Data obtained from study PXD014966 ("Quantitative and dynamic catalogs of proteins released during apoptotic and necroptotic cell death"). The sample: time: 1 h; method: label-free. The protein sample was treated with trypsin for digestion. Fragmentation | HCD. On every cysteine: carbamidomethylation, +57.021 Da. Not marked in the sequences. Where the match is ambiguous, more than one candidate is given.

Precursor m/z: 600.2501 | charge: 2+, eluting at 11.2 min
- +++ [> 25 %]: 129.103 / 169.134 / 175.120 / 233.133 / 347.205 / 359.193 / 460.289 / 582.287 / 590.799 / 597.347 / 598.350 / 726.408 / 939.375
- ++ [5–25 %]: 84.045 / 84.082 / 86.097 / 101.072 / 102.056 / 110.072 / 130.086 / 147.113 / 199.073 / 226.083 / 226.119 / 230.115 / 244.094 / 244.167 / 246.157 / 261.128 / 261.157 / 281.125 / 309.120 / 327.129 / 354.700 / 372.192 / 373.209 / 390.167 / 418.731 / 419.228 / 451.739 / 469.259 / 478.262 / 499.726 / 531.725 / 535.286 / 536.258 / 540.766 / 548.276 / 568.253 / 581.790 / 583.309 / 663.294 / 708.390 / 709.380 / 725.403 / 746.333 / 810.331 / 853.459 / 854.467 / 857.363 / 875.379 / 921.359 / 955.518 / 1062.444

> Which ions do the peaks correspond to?
- a_2, 233.133
- y_1-H2O, 129.103
- y_8, 939.375
- E immonium, 102.056
- y_8-CH4SO, 875.379
- y_1, 147.113
- y_2, 261.157
- b_2, 261.128
- K-NH3 immonium, 84.082
- E-H2O immonium, 84.045
- y_5, 548.276
- y_7, 810.331
- y_6, 663.294
- y_7-CH4SO, 746.333
- prec-CH4SO^2, 568.253
- y_8-H2O, 921.359
- L/I immonium, 86.097
- b_3, 390.167
- y_3-H2O, 372.192
- y_1-NH3, 130.086

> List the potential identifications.
M(+15.99)IEM(+15.99)DGTENK
Probability correct: 99%
Not ruled out: none found
Likely interfering peptide: ENTQQHITAR [z=2] - y_1 175.120, b_2 244.094, y_2 246.157, y_3 347.205, y_4 460.289, y_5 597.347, y_6 725.403